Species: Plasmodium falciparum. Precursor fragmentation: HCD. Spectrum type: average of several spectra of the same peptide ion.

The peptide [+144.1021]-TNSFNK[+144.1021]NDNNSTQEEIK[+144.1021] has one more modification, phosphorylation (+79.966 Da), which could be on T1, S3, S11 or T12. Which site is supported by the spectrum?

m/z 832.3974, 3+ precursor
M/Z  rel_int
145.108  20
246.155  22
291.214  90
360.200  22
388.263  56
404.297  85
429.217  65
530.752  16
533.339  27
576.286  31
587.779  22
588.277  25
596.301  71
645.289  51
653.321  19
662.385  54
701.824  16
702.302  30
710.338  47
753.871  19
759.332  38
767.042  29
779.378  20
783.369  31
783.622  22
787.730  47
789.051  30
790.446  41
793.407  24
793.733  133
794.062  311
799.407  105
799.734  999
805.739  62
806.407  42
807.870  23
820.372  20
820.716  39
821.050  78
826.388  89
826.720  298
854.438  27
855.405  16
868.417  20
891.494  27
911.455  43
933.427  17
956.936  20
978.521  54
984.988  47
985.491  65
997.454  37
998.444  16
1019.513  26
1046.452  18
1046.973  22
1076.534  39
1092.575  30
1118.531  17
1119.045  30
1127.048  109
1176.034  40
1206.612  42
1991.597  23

There is a fit between b(1) at 246.155 and b(2) at 360.200 and S3, and none between b(1) at 246.155 and b(2) at 360.200 and T1. It is S3, and not S11, that fits b(8) 2+ at 645.289, y(7) at 978.521 and y(14) 2+ at 984.988. A modification at S3 accounts for b(8) 2+ at 645.289, y(7) at 978.521 and y(14) 2+ at 984.988, whereas one at T12 does not. S3 is the modified position, so the peptide reads [+144.1021]-TNS[+79.9663]FNK[+144.1021]NDNNSTQEEIK[+144.1021].

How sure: 99%
Marked peaks:
145.108	intact tag
246.155	b(1)
291.214	y(1)
360.200	b(2)
404.297	y(2)
429.217	b(3)-H3PO4
530.752	b(6) 2+
533.339	y(3)
576.286	b(4)-H3PO4
587.779	b(7) 2+
588.277	b(7) 2+ isotope
596.301	b(8)-H3PO4 2+
645.289	b(8) 2+
653.321	b(9)-H3PO4 2+
662.385	y(4)
702.302	b(9) 2+
710.338	b(10)-H3PO4 2+
753.871	b(11)-H3PO4 2+
759.332	b(10) 2+
790.446	y(5)
799.734	precursor-H3PO4 3+
826.388	precursor-H2O 3+
826.720	precursor-NH3 3+
854.438	y(12) 2+
868.417	b(13)-H3PO4 2+
891.494	y(6)
911.455	y(13) 2+
978.521	y(7)
984.988	y(14) 2+
985.491	y(14) 2+ isotope
997.454	b(15)-H3PO4 2+
1019.513	y(15)-H3PO4 2+
1046.452	b(15) 2+
1092.575	y(8)
1206.612	y(9)